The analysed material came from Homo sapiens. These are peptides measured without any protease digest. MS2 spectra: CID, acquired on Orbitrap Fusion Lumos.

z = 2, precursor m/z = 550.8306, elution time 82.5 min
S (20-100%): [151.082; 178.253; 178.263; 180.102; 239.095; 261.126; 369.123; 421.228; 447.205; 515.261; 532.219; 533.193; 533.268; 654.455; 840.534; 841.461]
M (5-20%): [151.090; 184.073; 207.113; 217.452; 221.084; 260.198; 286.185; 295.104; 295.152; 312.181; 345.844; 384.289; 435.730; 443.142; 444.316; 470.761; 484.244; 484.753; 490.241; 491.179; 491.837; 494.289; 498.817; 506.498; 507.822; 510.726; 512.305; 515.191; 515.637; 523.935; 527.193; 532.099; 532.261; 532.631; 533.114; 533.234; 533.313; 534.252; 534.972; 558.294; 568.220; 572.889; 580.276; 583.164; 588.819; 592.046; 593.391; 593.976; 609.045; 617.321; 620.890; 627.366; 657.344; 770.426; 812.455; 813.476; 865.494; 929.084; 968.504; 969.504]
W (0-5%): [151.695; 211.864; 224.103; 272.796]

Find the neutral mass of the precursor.
Taking the proton mass 1.00728 off the m/z and then multiplying by 2 gives 1099.647 Da.

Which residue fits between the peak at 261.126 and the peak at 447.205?
The difference is 186.079, which corresponds to tryptophan (W), residue mass 186.079.

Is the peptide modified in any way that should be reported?
Yes, modified as follows: oxidation on M2.

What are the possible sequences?
IM[Oxidation]WPIIAKL (prob. 0.99)

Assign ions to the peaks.
260.198 is y2, 444.316 is y4, 654.455 is y6, 840.534 is y7, 494.289 is y8++, 261.126 is b2, 447.205 is b3, 657.344 is b5, 770.426 is b6, 841.461 is b7